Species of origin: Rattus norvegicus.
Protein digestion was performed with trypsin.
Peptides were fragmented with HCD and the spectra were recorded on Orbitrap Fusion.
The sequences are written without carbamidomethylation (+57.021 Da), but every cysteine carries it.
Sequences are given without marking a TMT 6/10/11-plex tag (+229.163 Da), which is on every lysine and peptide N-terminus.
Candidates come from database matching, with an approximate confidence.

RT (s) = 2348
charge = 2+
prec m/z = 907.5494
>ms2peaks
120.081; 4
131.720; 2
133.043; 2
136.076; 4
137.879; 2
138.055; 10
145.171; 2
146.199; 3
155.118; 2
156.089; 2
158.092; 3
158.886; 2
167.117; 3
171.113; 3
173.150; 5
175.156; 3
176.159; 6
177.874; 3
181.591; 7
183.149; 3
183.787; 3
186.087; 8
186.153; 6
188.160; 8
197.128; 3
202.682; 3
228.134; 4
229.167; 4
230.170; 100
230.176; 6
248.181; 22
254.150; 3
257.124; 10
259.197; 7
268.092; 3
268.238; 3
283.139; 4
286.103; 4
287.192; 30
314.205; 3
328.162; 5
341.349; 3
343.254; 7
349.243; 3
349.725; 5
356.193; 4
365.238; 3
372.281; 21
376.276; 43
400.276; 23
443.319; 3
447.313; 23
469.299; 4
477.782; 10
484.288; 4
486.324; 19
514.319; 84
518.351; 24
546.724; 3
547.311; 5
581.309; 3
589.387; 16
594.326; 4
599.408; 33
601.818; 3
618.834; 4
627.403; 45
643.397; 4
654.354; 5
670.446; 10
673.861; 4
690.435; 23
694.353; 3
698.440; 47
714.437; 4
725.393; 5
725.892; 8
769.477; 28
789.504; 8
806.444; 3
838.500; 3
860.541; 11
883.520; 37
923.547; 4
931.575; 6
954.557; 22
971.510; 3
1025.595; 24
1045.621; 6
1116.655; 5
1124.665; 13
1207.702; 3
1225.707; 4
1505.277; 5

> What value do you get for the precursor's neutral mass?
That works out to 1813.084 Da: (m/z − 1.00728) × 2.

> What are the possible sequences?
#1 GLNLAANAAVTAAAK (confidence 99%)

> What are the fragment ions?
internal-AN-CO at 158.09 | internal-AV at 171.11 | internal-AN at 186.09 | internal-LN at 228.13 | whole tag at 230.17 | internal-AAN at 257.12 | a(1)+ at 259.20 | b(1)+ at 287.19 | internal-AANA at 328.16 | internal-NAAV at 356.19 | a(2)+ at 372.28 | y(1)+ at 376.28 | b(2)+ at 400.28 | y(2)+ at 447.31 | a(3)+ at 486.32 | b(3)+ at 514.32 | y(3)+ at 518.35 | y(4)+ at 589.39 | a(4)+ at 599.41 | b(4)+ at 627.40 | a(5)+ at 670.45 | y(5)+ at 690.44 | b(5)+ at 698.44 | b(6)+ at 769.48 | y(6)+ at 789.50 | y(7)+ at 860.54 | b(7)+ at 883.52 | y(8)+ at 931.58 | b(8)+ at 954.56 | b(9)+ at 1025.60 | y(9)+ at 1045.62 | y(10)+ at 1116.66 | b(10)+ at 1124.67 | b(11)-H2O+ at 1207.70 | b(11)+ at 1225.71

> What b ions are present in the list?
b1, b2, b3, b4, b5, b6, b7, b8, b9, b10 and b11.

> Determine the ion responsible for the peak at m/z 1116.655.
The ion at m/z 1116.655 is y(10)+, corresponding to the last 10 residues (ANAAVTAAAK), charge 1+.

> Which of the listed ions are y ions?
y1, y2, y3, y4, y5, y6, y7, y8, y9 and y10.

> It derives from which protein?
Receptor expression-enhancing protein (Reep2, A0A0G2K1L5), residues 132 to 146 (shared; other genes: 1).